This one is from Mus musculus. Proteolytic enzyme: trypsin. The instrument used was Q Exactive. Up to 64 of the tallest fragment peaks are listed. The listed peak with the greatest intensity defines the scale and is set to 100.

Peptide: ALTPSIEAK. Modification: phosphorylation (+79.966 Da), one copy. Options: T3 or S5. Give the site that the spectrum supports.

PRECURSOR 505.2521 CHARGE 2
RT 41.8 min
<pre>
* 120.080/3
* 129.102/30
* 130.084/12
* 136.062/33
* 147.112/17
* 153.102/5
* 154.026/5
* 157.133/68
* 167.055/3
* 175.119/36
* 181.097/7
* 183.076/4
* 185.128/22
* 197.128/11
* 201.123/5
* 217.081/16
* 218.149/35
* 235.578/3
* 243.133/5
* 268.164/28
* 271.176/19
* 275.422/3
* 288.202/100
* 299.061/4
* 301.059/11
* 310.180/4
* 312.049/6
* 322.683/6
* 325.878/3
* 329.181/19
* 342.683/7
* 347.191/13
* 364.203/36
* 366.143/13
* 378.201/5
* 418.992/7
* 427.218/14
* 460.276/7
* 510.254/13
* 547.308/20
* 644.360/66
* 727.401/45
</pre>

The modification is located at T3, i.e. ALT(ph)PSIEAK. b3 at 366.143, y5 at 547.308 and y6 at 644.360 can be explained by T3 but not by S5.

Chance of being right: 99%
Assignments: a2 = 157.133; y6 = 644.360; y7-H3PO4 = 727.401; y7-H3PO4++ = 364.203; y2 = 218.149; y1-H2O = 129.102; b3-H3PO4 = 268.164; b2 = 185.128; y5 = 547.308; y3-H2O = 329.181; y1 = 147.112; PSIE internal = 427.218; b3 = 366.143; y3 = 347.191; y1-NH3 = 130.084; y4 = 460.276; y6++ = 322.683; y2-NH3 = 201.123; IE internal = 243.133